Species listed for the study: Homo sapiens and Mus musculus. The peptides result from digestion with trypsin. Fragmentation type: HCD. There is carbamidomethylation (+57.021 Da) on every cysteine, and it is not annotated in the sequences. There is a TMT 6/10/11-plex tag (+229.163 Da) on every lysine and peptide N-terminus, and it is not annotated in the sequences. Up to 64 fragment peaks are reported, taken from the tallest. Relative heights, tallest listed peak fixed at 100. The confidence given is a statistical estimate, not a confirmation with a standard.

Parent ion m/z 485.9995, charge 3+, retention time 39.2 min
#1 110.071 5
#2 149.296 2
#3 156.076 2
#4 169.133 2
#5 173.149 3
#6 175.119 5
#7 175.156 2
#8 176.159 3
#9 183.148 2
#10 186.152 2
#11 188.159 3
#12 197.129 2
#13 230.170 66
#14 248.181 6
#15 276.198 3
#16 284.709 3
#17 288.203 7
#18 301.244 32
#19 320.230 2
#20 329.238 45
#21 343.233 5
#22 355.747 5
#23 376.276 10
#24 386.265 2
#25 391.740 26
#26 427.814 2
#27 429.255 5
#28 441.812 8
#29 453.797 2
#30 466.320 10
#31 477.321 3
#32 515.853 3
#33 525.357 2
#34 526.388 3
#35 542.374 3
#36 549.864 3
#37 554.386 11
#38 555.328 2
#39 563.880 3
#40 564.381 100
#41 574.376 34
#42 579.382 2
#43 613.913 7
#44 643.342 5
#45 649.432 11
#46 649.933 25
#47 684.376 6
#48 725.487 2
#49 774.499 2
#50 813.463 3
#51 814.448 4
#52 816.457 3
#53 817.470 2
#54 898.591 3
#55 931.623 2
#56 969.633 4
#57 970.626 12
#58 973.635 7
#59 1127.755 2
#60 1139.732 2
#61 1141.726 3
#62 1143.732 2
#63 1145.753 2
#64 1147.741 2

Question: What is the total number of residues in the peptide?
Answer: Length: 7 residues.

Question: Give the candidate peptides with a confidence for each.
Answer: VPVKPTK (very strong, 99%)

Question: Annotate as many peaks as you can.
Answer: 169.133 is int. PV-CO | 197.129 is int. PV | 230.170 is whole tag | 301.244 is a1 | 329.238 is b1 | 376.276 is y1 | 441.812 is b4²⁺ | 466.320 is y4²⁺ | 477.321 is y2 | 515.853 is y5²⁺ | 525.357 is b3 | 554.386 is int. PVK | 564.381 is y6²⁺ | 574.376 is y3 | 1127.755 is y6